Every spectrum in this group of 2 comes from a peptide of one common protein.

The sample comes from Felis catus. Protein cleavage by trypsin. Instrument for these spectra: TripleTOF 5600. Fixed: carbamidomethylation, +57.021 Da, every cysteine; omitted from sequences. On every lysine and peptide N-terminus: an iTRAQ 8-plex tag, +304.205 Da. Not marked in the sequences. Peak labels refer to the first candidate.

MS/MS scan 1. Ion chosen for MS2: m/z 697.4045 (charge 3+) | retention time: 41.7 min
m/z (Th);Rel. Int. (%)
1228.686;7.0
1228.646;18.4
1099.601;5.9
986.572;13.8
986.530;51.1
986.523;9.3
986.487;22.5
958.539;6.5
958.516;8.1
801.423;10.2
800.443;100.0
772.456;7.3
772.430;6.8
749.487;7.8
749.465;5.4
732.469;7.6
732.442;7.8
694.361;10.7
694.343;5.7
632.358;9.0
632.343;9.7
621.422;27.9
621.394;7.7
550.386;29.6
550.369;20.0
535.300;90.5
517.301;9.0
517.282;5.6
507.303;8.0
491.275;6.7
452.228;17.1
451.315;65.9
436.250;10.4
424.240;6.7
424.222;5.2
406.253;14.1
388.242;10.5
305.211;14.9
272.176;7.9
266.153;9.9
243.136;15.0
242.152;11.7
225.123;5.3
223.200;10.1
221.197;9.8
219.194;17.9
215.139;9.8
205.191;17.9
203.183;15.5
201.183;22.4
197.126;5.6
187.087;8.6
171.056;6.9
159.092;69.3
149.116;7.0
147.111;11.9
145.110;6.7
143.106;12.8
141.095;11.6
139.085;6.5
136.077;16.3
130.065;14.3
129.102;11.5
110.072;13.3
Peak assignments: imm. W 159.09, tag ion 305.21, b1 406.25, y1 451.32, PPAW internal 452.23, a2 507.30, b2 535.30, y2 550.39, y3 621.42, b3 632.36, y4 749.49, b5 800.44, b6 986.52, b7 1099.60, b8 1228.65
Possible peptides:
  TEPPAWLELQAVK [99%]

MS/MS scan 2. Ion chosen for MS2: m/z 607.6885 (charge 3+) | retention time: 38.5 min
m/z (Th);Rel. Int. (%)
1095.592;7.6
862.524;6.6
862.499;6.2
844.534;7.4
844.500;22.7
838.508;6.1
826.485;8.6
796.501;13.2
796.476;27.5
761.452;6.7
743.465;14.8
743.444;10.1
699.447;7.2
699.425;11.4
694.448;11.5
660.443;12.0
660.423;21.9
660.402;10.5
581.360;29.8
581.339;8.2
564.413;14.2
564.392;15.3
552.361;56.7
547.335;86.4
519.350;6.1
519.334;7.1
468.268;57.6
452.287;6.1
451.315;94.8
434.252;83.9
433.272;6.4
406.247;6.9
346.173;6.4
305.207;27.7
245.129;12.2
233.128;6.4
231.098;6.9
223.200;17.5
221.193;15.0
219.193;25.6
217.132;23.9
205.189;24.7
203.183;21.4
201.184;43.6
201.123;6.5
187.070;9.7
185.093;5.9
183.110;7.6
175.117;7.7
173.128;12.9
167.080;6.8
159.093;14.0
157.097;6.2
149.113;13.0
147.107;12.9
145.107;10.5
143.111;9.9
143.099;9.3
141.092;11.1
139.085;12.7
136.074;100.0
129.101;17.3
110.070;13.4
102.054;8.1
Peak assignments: imm. E 102.05, imm. Y 136.07, PFT internal 346.17, b1 434.25, y1 451.32, a2 519.35, b2 547.34, y2 552.36, b3 660.42, y3 699.43, b4-H2O 743.47, b4 761.45, y4 796.48, b5-H2O 844.50, b5 862.52
Possible peptides:
  ELLTTYPFTK [99%]

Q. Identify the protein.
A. Myosin VIIB (MYO7B, A0ABI7YG53).